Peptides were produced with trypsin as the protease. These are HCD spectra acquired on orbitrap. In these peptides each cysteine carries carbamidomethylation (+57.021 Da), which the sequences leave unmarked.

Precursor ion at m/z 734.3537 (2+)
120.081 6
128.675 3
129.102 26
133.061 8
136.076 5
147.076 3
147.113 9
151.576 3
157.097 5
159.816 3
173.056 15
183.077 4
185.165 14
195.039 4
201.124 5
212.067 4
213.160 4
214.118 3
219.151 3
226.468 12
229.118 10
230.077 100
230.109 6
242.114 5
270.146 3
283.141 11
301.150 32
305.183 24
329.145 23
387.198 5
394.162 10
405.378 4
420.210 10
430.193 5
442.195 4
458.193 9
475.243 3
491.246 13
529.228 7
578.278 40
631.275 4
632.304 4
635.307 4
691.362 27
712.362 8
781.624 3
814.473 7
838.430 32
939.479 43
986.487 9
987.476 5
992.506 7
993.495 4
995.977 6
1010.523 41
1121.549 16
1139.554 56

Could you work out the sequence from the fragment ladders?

Precursor m/z 734.3537, charge 2+, neutral mass 1466.693 Da.

y series, read from the C-terminus, beginning at water plus a proton (19.018):
y1 147.113: +128.095 = K
y3 305.183: +158.070 = a gap (could be A + S, or G + T, in either order)
y4 420.210: +115.027 = D
y5 491.246: +71.036 = A
y6 578.278: +87.032 = S
y7 691.362: +113.084 = L/I
y8 838.430: +147.068 = F
y9 939.479: +101.049 = T
y10 1010.523: +71.044 = A
y11 1139.554: +129.031 = E
Gap from the last y ion to MH+: 328.15 = a gap, left open

b ions in order from the N-terminus, measured from a proton (1.007):
b2 173.056: +172.049 = a gap (could be D + G, in either order)
b3 230.077: +57.021 = G
b4 329.145: +99.068 = V
b5 458.193: +129.048 = E
b6 529.228: +71.035 = A

Reading, N- to C-terminus: [172.049]GVEATFLSAD[158.070]K (unresolved stretches are given as masses). L is written for L/I.

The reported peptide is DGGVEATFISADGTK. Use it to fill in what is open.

- DG: calculated 172.048, observed 172.049
- GT: calculated 158.069, observed 158.070
Whole peptide: calculated 1466.689 Da, measured 1466.693.

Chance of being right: 99%
Fragment matches: y1 at 147.113; y3 at 305.183; y4 at 420.210; y5 at 491.246; y6 at 578.278; y7 at 691.362; y8 at 838.430; y9 at 939.479; y10 at 1010.523; y11 at 1139.554; b2 at 173.056; b3 at 230.077; b4 at 329.145; b5 at 458.193; b6 at 529.228; y1-H2O at 129.102; y10-H2O at 992.506; y10-NH3 at 993.495; y11-H2O at 1121.549; b3-H2O at 212.067; a4 at 301.150; a5 at 430.193; internal-GV at 157.097; internal-IS at 201.124; internal-GGV at 214.118; internal-VE at 229.118; Imm-F at 120.081